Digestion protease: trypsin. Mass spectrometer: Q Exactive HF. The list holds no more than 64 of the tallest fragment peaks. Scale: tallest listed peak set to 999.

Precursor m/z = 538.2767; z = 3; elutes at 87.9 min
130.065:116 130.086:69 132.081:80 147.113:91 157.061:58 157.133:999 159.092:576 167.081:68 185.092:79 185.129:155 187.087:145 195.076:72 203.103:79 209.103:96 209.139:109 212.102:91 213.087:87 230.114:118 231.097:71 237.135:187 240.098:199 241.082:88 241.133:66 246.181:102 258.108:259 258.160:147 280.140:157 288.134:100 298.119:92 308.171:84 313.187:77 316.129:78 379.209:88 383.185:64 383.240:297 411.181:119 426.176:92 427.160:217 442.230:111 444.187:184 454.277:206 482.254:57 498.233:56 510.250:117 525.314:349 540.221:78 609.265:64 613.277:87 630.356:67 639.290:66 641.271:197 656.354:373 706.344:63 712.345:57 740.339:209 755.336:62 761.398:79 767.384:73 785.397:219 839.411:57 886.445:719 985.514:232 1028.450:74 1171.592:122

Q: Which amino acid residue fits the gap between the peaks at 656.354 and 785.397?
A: The step is 129.043; glutamate (E) has residue mass 129.043 and matches it.

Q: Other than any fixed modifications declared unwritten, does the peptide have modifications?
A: The answer is no.

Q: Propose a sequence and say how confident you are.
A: AIQEWVTEMAAHVK - confident

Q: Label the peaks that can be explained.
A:
130.086	y1-NH3
147.113	y1
157.133	a2
159.092	immonium W
185.129	b2
203.103	internal TE-CO
209.103	internal AH
209.139	internal HV-CO
213.087	internal TE-H2O
230.114	internal QE-CO
231.097	internal TE
237.135	internal HV
240.098	internal QE-H2O
246.181	y2
258.108	internal QE
280.140	internal AAH
288.134	internal EW-CO
298.119	internal EW-H2O
308.171	internal AHV
313.187	b3
316.129	internal EW
379.209	internal AAHV
383.240	y3
411.181	internal MAAH
426.176	internal QEW-H2O
442.230	b4
444.187	internal QEW
454.277	y4
525.314	y5
656.354	y6
767.384	y7-H2O
785.397	y7
886.445	y8
985.514	y9
1171.592	y10

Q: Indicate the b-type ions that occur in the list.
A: b2, b3 and b4.

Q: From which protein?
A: mannan endo-1,4-beta-mannosidase (KK1_010975, A0A151TXE1), residues 158 to 171.

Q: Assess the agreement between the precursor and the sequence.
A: The computed m/z is 538.2766; the error is therefore +0.2 ppm.

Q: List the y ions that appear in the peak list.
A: y1, y2, y3, y4, y5, y6, y7, y8, y9 and y10.